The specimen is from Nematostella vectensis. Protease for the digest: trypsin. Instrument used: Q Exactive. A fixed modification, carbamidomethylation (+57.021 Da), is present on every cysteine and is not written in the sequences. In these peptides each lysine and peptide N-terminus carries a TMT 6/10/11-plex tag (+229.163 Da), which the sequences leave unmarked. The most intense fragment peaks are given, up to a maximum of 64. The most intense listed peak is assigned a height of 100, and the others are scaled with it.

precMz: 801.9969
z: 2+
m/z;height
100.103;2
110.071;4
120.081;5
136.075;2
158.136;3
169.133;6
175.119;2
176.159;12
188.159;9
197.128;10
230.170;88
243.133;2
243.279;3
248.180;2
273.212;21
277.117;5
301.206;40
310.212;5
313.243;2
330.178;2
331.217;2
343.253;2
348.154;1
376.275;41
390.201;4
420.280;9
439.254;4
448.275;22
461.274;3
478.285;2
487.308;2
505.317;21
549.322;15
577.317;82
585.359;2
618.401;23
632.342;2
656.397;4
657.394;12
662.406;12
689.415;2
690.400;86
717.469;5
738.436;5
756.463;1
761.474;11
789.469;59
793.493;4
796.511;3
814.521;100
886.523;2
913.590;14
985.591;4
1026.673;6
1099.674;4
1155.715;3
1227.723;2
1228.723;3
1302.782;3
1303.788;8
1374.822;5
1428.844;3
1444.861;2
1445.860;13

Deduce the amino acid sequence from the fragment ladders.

The precursor sits at m/z 801.9969 with charge 2+, so the neutral mass is 1601.979 Da.

y-ion series, C-terminus onward, starting at 19.018 (water plus a proton):
y1 376.275: +357.257 = K(+229.16)
y2 505.317: +129.042 = E
y3 618.401: +113.084 = L/I
y4 717.469: +99.068 = V
y5 814.521: +97.052 = P
y6 913.590: +99.069 = V
y7 1026.673: +113.083 = L/I
y8 1155.715: +129.042 = E
y9 1302.782: +147.067 = F
The last y ion falls 300.20 short of MH+, which corresponds to A with the terminal +229.16

b series | from N-terminus | start H+ (1.007):
b1 301.206: +300.199 = A with the terminal +229.16
b2 448.275: +147.069 = F
b3 577.317: +129.042 = E
b4 690.400: +113.083 = L/I
b5 789.469: +99.069 = V
b6 886.523: +97.054 = P
b7 985.591: +99.068 = V
b9 1227.723: +242.132 = a gap consistent with E + L/I
Gap between the last b ion and the whole peptide (MH+, less water): 357.25 = K(+229.16)

Matched peptide: AFELVPVLEK. Calculated mass: 1601.980 Da. Telling L from I takes more than these masses.

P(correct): 0.99
Ion assignments:
120.08	F immonium
169.13	VP-28 internal
197.13	VP internal
230.17	cleaved tag
243.13	EL internal
273.21	a1
277.12	FE internal
301.21	b1
310.21	LVP internal
376.28	y1
390.20	FEL internal
420.28	a2
439.25	ELVP internal
448.28	b2
487.31	y2-18
505.32	y2
549.32	a3
577.32	b3
618.40	y3
662.41	a4
690.40	b4
717.47	y4
761.47	a5
789.47	b5
796.51	y5-18
814.52	y5
886.52	b6
913.59	y6
985.59	b7
1026.67	y7
1155.72	y8
1227.72	b9
1302.78	y9